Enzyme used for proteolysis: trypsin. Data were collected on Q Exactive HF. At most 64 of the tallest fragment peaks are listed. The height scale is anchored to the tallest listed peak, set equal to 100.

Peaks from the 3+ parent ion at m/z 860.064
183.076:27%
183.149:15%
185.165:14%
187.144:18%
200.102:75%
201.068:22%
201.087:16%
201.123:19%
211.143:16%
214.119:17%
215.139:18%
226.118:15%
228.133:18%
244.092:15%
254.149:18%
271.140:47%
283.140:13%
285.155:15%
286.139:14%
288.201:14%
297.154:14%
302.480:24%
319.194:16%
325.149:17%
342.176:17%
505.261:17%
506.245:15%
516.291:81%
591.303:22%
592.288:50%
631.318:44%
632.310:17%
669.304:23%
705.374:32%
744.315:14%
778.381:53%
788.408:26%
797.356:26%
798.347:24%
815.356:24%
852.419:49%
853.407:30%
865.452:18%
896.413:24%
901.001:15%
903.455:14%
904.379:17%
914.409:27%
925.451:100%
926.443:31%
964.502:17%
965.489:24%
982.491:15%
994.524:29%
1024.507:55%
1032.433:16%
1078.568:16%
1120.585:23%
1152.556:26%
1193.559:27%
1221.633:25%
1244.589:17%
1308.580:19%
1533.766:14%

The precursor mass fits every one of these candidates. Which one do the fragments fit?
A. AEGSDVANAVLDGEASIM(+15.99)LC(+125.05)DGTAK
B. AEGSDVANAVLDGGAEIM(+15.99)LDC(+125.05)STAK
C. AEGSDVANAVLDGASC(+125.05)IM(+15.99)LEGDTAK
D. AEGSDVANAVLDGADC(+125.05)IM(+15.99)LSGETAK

Candidate D.

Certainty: confident
Ion assignments: 183.076 -> b2-H2O, 201.087 -> b2, 201.123 -> y2-NH3, 244.092 -> int DGA, 285.155 -> int VAN, 286.139 -> int DVA, 319.194 -> y3, 505.261 -> y5, 592.288 -> y6, 705.374 -> y7, 744.315 -> b8, 788.408 -> y8-CH4SO, 797.356 -> b9-H2O, 815.356 -> b9, 852.419 -> y8, 896.413 -> b10-H2O, 914.409 -> b10, 965.489 -> y9, 1193.559 -> y10, 1308.580 -> y11